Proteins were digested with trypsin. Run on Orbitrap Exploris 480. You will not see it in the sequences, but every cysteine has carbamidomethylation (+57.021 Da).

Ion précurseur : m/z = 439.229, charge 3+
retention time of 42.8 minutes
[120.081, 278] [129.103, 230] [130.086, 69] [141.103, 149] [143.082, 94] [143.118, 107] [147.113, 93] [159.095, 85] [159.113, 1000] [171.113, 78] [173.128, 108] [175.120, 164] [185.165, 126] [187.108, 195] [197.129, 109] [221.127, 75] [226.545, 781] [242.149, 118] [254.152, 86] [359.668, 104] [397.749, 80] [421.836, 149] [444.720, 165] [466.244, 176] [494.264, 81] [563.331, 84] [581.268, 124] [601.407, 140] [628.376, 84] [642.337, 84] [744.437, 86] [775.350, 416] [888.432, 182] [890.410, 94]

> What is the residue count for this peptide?
13 residues long.

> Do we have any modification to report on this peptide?
No, none to report.

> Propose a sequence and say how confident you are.
SVAAVIGHDFGSR
How sure: 0.99
Next best: none

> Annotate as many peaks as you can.
imm F 120.081
int. AA 143.082
int. VA-28 143.118
a(2) 159.113
int. VA 171.113
y(1) 175.120
b(2) 187.108
int. VAA 242.149
y(6)^2 359.668
y(8)^2 444.720
y(4) 466.244
y(9)^2 494.264
y(5) 581.268
y(7) 775.350
y(8) 888.432

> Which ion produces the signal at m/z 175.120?
m/z 175.120 represents y(1), namely the last residue (R), charge 1+.

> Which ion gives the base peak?
You are looking at a(2) at m/z 159.113, which corresponds to the first 2 residues (SV), charge 1+, minus CO.

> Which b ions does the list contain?
b2.